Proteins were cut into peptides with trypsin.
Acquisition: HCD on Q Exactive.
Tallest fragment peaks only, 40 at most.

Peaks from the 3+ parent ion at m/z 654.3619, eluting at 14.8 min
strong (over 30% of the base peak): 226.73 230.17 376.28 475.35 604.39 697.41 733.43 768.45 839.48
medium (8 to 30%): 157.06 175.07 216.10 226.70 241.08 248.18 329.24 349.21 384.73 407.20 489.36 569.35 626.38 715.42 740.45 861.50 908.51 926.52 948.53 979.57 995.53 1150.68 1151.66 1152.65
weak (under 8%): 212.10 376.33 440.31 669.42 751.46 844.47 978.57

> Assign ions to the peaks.
376.28 (y1), 475.35 (y2), 604.39 (y3), 733.43 (y4), 861.50 (y5), 948.53 (y6), 440.31 (b2), 569.35 (b3), 626.38 (b4), 697.41 (b5), 768.45 (b6), 839.48 (b7), 926.52 (b8), 715.42 (y4-H2O), 844.47 (y5-NH3), 908.51 (b8-H2O), 995.53 (b9-H2O), 669.42 (a5), 740.45 (a6), 157.06 (int SS-H2O), 175.07 (int SS), 216.10 (int SQ), 230.17 (tag ion)

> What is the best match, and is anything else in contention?
1. (tmt)-PIEGAAASSSQEEVK(tmt) - 90%